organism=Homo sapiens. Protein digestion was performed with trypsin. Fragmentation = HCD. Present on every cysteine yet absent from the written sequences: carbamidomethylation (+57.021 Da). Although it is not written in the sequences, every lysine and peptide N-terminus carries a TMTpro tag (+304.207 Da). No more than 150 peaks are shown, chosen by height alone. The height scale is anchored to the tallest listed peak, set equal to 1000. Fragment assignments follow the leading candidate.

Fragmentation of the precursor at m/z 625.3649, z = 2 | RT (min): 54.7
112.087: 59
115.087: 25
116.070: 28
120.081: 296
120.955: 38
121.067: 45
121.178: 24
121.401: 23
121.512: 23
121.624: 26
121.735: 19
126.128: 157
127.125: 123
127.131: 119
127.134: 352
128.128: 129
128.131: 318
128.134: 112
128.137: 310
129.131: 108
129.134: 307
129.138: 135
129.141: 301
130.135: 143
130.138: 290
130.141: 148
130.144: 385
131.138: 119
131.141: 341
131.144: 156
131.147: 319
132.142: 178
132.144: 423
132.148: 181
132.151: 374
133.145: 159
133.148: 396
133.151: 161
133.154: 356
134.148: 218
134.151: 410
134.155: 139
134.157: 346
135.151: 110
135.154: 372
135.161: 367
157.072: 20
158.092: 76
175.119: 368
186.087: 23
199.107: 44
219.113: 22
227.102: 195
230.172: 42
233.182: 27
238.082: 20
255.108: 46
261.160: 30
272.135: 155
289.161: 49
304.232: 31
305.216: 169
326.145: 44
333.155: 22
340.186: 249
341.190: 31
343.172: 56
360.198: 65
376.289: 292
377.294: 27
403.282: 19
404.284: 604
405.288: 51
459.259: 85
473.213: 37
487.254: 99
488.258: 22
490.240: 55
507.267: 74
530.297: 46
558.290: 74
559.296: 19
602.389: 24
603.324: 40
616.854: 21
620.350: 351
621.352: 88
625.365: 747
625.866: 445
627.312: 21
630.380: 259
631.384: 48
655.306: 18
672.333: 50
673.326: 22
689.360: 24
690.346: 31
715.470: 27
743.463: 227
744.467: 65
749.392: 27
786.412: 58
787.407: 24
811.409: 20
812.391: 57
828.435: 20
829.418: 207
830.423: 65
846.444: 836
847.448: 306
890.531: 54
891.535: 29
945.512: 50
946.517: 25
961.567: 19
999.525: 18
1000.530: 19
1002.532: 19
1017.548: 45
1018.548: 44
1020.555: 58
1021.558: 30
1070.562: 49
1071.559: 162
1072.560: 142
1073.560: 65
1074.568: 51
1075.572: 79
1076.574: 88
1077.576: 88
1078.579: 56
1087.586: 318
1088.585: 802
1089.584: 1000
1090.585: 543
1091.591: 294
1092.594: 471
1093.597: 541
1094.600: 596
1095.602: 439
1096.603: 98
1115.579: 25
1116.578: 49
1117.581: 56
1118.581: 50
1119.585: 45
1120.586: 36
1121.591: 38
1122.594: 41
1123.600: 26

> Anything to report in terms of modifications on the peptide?
The answer is no.

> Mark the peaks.
112.087 -> imm. R-NH3; 120.081 -> imm. F; 126.128 -> reporter; 127.125 -> reporter; 127.131 -> reporter; 127.134 -> reporter; 128.128 -> reporter; 128.131 -> reporter; 128.134 -> reporter; 128.137 -> reporter; 129.131 -> reporter; 129.134 -> reporter; 129.138 -> reporter; 129.141 -> reporter; 130.135 -> reporter; 130.138 -> reporter; 130.141 -> reporter; 130.144 -> reporter; 131.138 -> reporter; 131.141 -> reporter; 131.144 -> reporter; 131.147 -> reporter; 132.142 -> reporter; 132.144 -> reporter; 132.148 -> reporter; 132.151 -> reporter; 133.145 -> reporter; 133.148 -> reporter; 133.151 -> reporter; 133.154 -> reporter; 134.148 -> reporter; 134.151 -> reporter; 134.155 -> reporter; 134.157 -> reporter; 135.151 -> reporter; 135.154 -> reporter; 135.161 -> reporter; 158.092 -> y1-NH3; 175.119 -> y1; 272.135 -> y2-NH3; 289.161 -> y2; 305.216 -> whole tag; 333.155 -> int FAN; 340.186 -> int PEL; 341.190 -> int PEL iso1; 343.172 -> y3-NH3; 360.198 -> y3; 376.289 -> a1; 377.294 -> a1 iso1; 404.284 -> b1; 405.288 -> b1 iso1; 487.254 -> int PELF; 488.258 -> int PELF iso1; 490.240 -> y4-NH3; 507.267 -> y4; 558.290 -> int PELFA; 559.296 -> int PELFA iso1; 603.324 -> y5-NH3; 616.854 -> precursor-NH3++; 620.350 -> y5; 621.352 -> y5 iso1; 625.365 -> precursor++; 625.866 -> precursor++ iso1; 630.380 -> b3; 631.384 -> b3 iso1; 672.333 -> int PELFAN; 715.470 -> a4; 743.463 -> b4; 744.467 -> b4 iso1; 749.392 -> y6; 828.435 -> y7-H2O; 829.418 -> y7-NH3; 830.423 -> y7-NH3 iso1; 846.444 -> y7; 847.448 -> y7 iso1; 890.531 -> b5; 891.535 -> b5 iso1; 961.567 -> b6

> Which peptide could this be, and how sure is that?
VPELFANR - high

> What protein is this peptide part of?
Regulator of chromosome condensation (RCC1, P18754), residues 207 to 214.

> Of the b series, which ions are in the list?
b1, b3, b4, b5 and b6.